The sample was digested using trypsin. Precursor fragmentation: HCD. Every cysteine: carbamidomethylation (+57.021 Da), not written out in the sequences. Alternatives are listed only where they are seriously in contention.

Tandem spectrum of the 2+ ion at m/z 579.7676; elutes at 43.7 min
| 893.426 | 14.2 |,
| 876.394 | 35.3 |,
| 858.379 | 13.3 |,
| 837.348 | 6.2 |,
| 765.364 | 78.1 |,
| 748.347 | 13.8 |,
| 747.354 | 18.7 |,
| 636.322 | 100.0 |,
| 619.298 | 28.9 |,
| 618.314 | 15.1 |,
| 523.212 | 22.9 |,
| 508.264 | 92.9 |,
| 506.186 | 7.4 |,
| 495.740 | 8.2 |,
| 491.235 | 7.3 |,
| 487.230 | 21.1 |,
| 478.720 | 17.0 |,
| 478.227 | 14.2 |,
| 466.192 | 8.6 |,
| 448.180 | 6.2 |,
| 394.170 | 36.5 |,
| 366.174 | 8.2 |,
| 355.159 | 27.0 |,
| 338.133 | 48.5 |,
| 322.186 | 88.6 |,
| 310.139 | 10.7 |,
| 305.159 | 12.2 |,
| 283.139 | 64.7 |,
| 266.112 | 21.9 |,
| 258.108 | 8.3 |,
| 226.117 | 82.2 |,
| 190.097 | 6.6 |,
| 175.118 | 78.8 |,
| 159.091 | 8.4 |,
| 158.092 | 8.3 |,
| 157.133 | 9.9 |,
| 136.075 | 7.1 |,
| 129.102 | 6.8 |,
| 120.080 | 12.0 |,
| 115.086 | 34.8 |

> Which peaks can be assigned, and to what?
175.118 = y1; 322.186 = y2; 508.264 = y3; 636.322 = y4; 765.364 = y5; 893.426 = y6; 495.740 = y7^2+; 266.112 = b3; 394.170 = b4; 523.212 = b5; 837.348 = b7; 158.092 = y1-NH3; 305.159 = y2-NH3; 491.235 = y3-NH3; 618.314 = y4-H2O; 619.298 = y4-NH3; 747.354 = y5-H2O; 876.394 = y6-NH3; 487.230 = y7-NH3^2+; 506.186 = b5-NH3; 366.174 = a4; 226.117 = int. PQ; 258.108 = int. QE; 283.139 = int. GPQ; 355.159 = int. PQE; 120.080 = immonium F; 159.091 = immonium W

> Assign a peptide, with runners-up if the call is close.
(pyro)-QGPQEQWFR (confidence 99%)

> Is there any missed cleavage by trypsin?
None.

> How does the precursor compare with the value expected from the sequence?
The m/z should be 579.7700 in theory, so the error is -4.1 ppm.

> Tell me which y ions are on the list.
y1, y2, y3, y4, y5, y6 and y7.